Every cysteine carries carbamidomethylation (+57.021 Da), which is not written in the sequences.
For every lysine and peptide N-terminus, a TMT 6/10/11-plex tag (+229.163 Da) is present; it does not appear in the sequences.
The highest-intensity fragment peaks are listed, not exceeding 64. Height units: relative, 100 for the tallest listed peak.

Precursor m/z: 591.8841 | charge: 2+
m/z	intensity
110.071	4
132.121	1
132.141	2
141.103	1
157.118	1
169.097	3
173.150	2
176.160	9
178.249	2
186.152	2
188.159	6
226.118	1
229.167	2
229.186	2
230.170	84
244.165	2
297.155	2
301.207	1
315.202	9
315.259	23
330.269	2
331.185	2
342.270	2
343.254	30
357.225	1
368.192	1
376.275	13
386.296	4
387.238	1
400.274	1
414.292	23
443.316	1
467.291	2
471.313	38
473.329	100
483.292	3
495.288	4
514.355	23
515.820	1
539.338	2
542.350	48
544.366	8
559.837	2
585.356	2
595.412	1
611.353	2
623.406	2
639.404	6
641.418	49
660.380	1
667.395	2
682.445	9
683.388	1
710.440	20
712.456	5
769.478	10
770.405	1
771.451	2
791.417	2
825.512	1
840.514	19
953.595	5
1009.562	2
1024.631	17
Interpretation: LAGAPAPK
Conf.: near certain
Modified residues: only the fixed ones | Chemical formula: C49[13C]8H97N11[15N]2O13 | Error: -0.1 ppm | Share of listed intensity explained: 83% | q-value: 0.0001 | Residues whose order the peaks leave open: none
Fragment matches:
| m/z | ion |
|---|---|
| 376.275 | y1 |
| 473.329 | y2 |
| 544.366 | y3 |
| 641.418 | y4 |
| 712.456 | y5 |
| 769.478 | y6 |
| 840.514 | y7 |
| 343.254 | b1 |
| 414.292 | b2 |
| 471.313 | b3 |
| 542.350 | b4 |
| 639.404 | b5 |
| 710.440 | b6 |
| 623.406 | y4-H2O |
| 315.259 | a1 |
| 386.296 | a2 |
| 443.316 | a3 |
| 514.355 | a4 |
| 682.445 | a6 |
| 141.103 | int(AP-CO) |
| 169.097 | int(AP) |
| 226.118 | int(GAP) |
| 297.155 | int(AGAP) |
| 230.170 | tag ion |

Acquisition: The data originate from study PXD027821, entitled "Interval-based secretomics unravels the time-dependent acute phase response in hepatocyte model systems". The sample was taken from Homo sapiens. Recorded for this sample: material: secretome (cell culture supernatant). Enzyme used for proteolysis: trypsin. Spectra were acquired on Q Exactive.